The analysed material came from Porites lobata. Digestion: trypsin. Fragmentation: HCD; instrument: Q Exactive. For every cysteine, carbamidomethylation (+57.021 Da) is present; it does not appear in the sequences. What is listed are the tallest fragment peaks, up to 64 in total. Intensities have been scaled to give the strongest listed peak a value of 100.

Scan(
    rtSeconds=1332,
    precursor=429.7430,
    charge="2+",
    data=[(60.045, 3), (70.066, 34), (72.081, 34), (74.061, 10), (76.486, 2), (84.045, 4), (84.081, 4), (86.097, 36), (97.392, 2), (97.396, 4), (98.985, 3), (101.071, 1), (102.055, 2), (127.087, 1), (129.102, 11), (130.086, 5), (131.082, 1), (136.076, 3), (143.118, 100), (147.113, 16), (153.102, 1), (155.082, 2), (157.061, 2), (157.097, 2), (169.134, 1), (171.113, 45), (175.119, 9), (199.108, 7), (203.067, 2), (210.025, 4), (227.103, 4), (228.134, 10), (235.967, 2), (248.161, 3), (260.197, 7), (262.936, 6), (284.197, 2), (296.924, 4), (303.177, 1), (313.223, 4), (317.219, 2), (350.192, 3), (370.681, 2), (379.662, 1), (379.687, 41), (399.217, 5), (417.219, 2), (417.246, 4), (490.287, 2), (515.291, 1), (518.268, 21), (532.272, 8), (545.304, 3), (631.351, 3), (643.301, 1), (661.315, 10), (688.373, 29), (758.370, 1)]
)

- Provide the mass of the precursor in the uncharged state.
  857.471 Da, the result of (m/z minus 1.00728) times 2.

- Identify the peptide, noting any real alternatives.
  AVGITNQR
Confidence: very strong

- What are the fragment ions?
    72.081 imm(V)
  74.061 imm(T)
  84.045 imm(Q-17)
  86.097 imm(L/I)
  101.071 imm(Q)
  129.102 VG-28 internal
  143.118 a2
  153.102 b2-18
  157.097 VG internal
  171.113 b2
  175.119 y1
  228.134 b3
  303.177 y2
  417.219 y3
  518.268 y4
  631.351 y5
  688.373 y6

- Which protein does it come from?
  glycerol kinase (PLOB_00013614, A0ABN8NG47), residues 129 to 136.

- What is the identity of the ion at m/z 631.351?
  The identity of the m/z 631.351 peak is y5: the last 5 residues (ITNQR), charge 1+.

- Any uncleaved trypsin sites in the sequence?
  Count: 0.